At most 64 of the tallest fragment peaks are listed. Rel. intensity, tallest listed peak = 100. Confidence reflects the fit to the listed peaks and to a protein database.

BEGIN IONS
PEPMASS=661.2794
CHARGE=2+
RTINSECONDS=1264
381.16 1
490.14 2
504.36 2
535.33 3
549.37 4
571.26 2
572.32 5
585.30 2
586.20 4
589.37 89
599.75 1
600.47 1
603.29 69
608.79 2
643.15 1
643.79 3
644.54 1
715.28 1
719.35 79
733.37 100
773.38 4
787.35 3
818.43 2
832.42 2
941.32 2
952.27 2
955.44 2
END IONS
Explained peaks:
  381.16 y3
  549.37 y5
  733.37 y7
  589.37 b5
  773.38 b7
  941.32 b9
  571.26 b5-H2O
  572.32 b5-NH3
Assignment: SC[Carbamidomethyl]QNVPSPATC[Propionamide]S
Reliability: weak
Precursor neutral mass: 1320.544 Da

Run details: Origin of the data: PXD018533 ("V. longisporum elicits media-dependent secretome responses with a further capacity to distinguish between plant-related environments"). The sample was prepared from Verticillium longisporum. Supernatant proteins precipitated with TCA/acetone, separated by 12% SDS-PAGE, lanes cut into ten slices, in-gel trypsin digestion; C18 PepMap nano-LC with LTQ Velos Pro MS/MS; Proteome Discoverer Sequest/Mascot search, spectral counting. Sample conditions: strain: Vl43; material: culture supernatant (exoproteome); medium: simulated xylem medium; time: 4 days in test medium after 4 days pre-culture. The protease here was trypsin. Fragmentation was carried out by CID, with LTQ Orbitrap Velos as the instrument. The fragment scans are low resolution (about ±0.5 m/z).